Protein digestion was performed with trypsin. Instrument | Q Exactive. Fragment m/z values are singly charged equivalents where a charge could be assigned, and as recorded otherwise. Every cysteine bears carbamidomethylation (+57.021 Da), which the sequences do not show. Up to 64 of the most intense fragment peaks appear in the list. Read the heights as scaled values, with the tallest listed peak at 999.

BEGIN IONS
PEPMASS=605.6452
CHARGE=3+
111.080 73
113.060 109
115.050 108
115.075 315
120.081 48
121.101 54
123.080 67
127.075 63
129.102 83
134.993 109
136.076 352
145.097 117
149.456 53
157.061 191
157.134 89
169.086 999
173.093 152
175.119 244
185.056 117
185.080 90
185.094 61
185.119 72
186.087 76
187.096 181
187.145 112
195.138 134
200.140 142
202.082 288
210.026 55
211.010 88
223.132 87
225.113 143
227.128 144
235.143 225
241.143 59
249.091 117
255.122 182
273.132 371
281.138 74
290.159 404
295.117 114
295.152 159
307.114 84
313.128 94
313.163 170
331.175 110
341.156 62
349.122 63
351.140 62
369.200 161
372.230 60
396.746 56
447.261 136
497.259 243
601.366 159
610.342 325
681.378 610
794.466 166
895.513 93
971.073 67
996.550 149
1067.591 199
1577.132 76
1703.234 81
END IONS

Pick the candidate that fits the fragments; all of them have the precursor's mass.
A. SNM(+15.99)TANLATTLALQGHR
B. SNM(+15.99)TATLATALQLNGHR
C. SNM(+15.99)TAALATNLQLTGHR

SNM(+15.99)TANLATTLALQGHR (A). The b and y ions that match come to 11 for A, 4 for B and 4 for C.

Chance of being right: 0.99
Peak labels:
* 175.119 = y(1)
* 369.200 = y(3)
* 497.259 = y(4)
* 610.342 = y(5)
* 681.378 = y(6)
* 794.466 = y(7)
* 895.513 = y(8)
* 996.550 = y(9)
* 1067.591 = y(10)
* 202.082 = b(2)
* 349.122 = b(3)
* 295.152 = y(2)-NH3
* 185.056 = b(2)-NH3